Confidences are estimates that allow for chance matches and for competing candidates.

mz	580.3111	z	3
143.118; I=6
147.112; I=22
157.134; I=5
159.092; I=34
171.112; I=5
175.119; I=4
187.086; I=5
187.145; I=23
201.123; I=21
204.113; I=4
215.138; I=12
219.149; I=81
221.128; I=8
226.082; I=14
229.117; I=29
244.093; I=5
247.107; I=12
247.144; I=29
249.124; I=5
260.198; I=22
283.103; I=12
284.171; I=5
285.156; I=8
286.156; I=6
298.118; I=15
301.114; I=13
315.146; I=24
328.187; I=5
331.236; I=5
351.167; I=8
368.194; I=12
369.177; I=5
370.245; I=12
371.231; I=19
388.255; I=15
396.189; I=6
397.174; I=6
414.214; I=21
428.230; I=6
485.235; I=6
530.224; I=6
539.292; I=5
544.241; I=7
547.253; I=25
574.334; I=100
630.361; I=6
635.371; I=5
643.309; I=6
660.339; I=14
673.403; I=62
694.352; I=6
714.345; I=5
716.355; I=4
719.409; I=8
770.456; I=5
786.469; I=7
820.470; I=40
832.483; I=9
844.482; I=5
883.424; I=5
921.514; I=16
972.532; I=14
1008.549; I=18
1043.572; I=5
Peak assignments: 147.11 (y1), 260.20 (y2), 388.26 (y3), 574.33 (y4), 673.40 (y5), 820.47 (y6), 921.51 (y7), 1008.55 (y8), 247.14 (b2), 547.25 (b5), 660.34 (b6), 370.25 (y3-H2O), 371.23 (y3-NH3), 530.22 (b5-NH3), 643.31 (b6-NH3), 714.35 (b7-NH3), 219.15 (a2), 143.12 (GL-CO internal), 171.11 (GL internal), 201.12 (VE-CO internal), 221.13 (TF-CO internal), 226.08 (EN-H2O internal), 229.12 (VE internal), 244.09 (EN internal), 249.12 (TF internal), 283.10 (ENG-H2O internal), 285.16 (NGL internal), 286.16 (VW internal), 301.11 (ENG internal), 315.15 (WQ internal), 414.21 (VWQ internal), 428.23 (WQL internal), 159.09 (Imm-W)
Sequence: FVENGLASTFVWQLK
Conf.: very strong
Modifications: none | Elemental formula: C83H123N19O22 | Monoisotopic mass: 1737.9090 Da | Intensity explained: 76% | Bond coverage: 11 of 14 | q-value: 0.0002 | Organism: Bdellovibrio bacteriovorus

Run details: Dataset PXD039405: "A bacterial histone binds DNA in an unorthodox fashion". The sample: organism: Bdellovibrio bacteriovorus; material: cells; extract: whole cell extract; method: Q Exactive, HCD, 120 min gradient. Protease for the digest: trypsin. Ion dissociation was performed by HCD.